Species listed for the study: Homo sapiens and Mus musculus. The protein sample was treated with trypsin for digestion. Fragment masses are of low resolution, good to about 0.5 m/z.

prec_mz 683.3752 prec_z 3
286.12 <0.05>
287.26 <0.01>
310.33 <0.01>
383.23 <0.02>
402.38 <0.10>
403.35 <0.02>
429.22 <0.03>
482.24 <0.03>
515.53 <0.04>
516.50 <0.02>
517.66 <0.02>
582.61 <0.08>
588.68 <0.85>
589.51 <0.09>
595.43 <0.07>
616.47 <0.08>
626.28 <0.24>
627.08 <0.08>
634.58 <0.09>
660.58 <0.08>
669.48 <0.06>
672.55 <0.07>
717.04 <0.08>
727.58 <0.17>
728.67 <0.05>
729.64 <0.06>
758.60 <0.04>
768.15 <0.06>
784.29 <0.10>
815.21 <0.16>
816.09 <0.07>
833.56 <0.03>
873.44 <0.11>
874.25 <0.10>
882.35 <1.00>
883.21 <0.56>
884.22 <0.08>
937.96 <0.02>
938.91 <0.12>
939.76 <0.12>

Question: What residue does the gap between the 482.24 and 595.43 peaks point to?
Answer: Observed 113.19, residue mass 113.08, matched to leucine or isoleucine (L/I).

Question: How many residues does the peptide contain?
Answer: Peptide length = 16 residues.

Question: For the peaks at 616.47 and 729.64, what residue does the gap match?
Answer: The two peaks differ by 113.17; this matches leucine or isoleucine (L/I), residue mass 113.08.

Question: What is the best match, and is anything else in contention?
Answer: (carb)-ELPVLWHQC(cam)LLTLVQR (0.90)

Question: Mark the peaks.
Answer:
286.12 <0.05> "?"
287.26 <0.01> "?"
310.33 <0.01> "?"
383.23 <0.02> "?"
402.38 <0.10> "y3"
403.35 <0.02> "y3 isotope"
429.22 <0.03> "?"
482.24 <0.03> "b4"
515.53 <0.04> "?"
516.50 <0.02> "?"
517.66 <0.02> "?"
582.61 <0.08> "?"
588.68 <0.85> "y14(3+)"
589.51 <0.09> "?"
595.43 <0.07> "b5"
616.47 <0.08> "y5"
626.28 <0.24> "y15(3+)"
627.08 <0.08> "?"
634.58 <0.09> "y10(2+)"
660.58 <0.08> "b10(2+)"
669.48 <0.06> "?"
672.55 <0.07> "?"
717.04 <0.08> "b11(2+)"
727.58 <0.17> "y11(2+)"
728.67 <0.05> "?"
729.64 <0.06> "y6"
758.60 <0.04> "b12-18(2+)"
768.15 <0.06> "?"
784.29 <0.10> "y12(2+)"
815.21 <0.16> "b13-18(2+)"
816.09 <0.07> "?"
833.56 <0.03> "y13(2+)"
873.44 <0.11> "b14(2+) or y14-18(2+)"
874.25 <0.10> "?"
882.35 <1.00> "y14(2+)"
883.21 <0.56> "?"
884.22 <0.08> "?"
937.96 <0.02> "?"
938.91 <0.12> "y15(2+)"
939.76 <0.12> "?"

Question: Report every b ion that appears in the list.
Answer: b4, b5, b10 and b11.

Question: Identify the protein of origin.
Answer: Bystin (BYSL, Q13895, Homo sapiens), residues 373 to 388.

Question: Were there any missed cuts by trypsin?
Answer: Zero missed sites.

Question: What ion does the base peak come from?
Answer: m/z 882.35 is labelled y14(2+), which refers to the last 14 residues (PVLWHQCLLTLVQR), charge 2+.